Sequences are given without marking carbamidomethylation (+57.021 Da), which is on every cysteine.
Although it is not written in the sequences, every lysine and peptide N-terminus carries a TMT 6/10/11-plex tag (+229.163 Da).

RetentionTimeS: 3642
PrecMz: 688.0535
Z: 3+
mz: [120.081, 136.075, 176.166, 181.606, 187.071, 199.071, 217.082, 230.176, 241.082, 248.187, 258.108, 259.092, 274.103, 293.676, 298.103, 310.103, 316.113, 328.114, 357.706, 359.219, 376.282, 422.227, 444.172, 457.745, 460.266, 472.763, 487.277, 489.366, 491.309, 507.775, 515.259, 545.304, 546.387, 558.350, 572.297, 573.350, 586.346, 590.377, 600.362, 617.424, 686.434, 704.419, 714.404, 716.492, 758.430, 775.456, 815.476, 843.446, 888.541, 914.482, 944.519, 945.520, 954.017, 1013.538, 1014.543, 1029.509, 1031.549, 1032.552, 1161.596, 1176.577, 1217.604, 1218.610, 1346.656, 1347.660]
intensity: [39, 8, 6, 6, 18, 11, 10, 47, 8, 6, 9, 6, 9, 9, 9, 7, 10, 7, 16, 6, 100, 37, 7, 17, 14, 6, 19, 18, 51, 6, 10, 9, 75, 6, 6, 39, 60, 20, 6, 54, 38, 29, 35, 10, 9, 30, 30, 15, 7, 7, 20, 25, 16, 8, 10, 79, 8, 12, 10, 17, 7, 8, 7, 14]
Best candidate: TEIIEESEGEVAGIK, confident, 99%
PTMs: only the fixed ones; Molecular formula: C84[13C]8H154N18[15N]2O32; Calculated monoisotopic mass: 2061.1247 Da; Mass error: +6.8 ppm; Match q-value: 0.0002; Protein: Peptide chain release factor 2 (prfB, P66024); Residues: 163-177; Order not shown by the fragments: T1-E2, E8-G9
Annotation:
ion	m/z
y1	376.282
y2	489.366
y3	546.387
y4	617.424
y5	716.492
b2	460.266
b3	573.350
b4	686.434
b5	815.476
b6	944.519
b7	1031.549
b9	1217.604
b10	1346.656
b7-H2O	1013.538
int(SEG)	274.103
b9 iso1	1218.610
Probably co-isolated: EAGVQEADFLANVDK [z=3] - b3 487.277, y2 491.309, b4 586.346, y3 590.377, y4 704.419, b5 714.404, y5 775.456, b6 843.446, y6 888.541, b7 914.482, b8 1029.509, b9 1176.577

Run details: Species of origin: Escherichia coli. The sample: strain: DH5-alpha; material: cell lysate digest; medium: LB broth. enzyme=trypsin. Acquisition: HCD on Orbitrap Fusion.